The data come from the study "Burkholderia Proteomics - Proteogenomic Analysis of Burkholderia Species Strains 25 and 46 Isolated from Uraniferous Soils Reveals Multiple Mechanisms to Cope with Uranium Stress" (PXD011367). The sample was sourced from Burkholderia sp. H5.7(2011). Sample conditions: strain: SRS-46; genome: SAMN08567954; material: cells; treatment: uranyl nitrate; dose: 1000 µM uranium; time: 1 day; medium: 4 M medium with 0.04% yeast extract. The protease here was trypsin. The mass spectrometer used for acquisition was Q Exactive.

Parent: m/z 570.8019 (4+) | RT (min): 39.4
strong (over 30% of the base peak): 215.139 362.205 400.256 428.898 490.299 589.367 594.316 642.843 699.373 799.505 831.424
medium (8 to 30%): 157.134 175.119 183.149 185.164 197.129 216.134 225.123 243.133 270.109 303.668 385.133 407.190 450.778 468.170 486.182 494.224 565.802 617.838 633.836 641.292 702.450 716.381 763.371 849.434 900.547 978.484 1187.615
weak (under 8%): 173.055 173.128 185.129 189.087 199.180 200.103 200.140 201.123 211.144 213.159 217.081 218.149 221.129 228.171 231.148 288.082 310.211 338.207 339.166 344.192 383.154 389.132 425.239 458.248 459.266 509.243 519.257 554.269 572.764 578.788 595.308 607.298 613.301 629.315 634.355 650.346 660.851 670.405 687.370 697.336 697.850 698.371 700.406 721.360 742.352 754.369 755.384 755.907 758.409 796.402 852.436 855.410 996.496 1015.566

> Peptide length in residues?
Number of residues: 21.

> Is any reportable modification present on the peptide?
None.

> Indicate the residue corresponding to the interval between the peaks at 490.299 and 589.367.
The residue mass of valine (V) is 99.068, which matches the gap of 99.068.

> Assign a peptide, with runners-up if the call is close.
ELLSKYDFPGDDTPIVKGSAK
Match probability: 0.99

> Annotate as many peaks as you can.
mz,ion
173.055,int(GD)
183.149,int(PI-CO)
185.164,int(IV-CO)
189.087,int(DT-CO)
197.129,y6+++
200.140,y2-H2O
201.123,y2-NH3
211.144,int(PI)
213.159,int(IV)
215.139,a2
216.134,int(SK)
217.081,int(DT)
218.149,y2
225.123,b2-H2O
228.171,int(VK)
243.133,b2
270.109,int(PGD)
288.082,int(GDD)
310.211,int(PIV)
338.207,b3-H2O
344.192,y4-H2O
362.205,y4
385.133,int(PGDD)
389.132,int(GDDT)
400.256,y8++
407.190,int(KYD)
425.239,b4-H2O
428.898,y13+++
450.778,y9++
486.182,int(PGDDT)
490.299,y5
494.224,int(SKYD)
565.802,y11++
589.367,y6
594.316,y12++
633.836,y13-H2O++
642.843,y13++
702.450,y7
716.381,y14++
799.505,y8
831.424,b7-H2O
849.434,b7
855.410,y16++
900.547,y9
978.484,b8-H2O
996.496,b8
1015.566,y10
1187.615,y12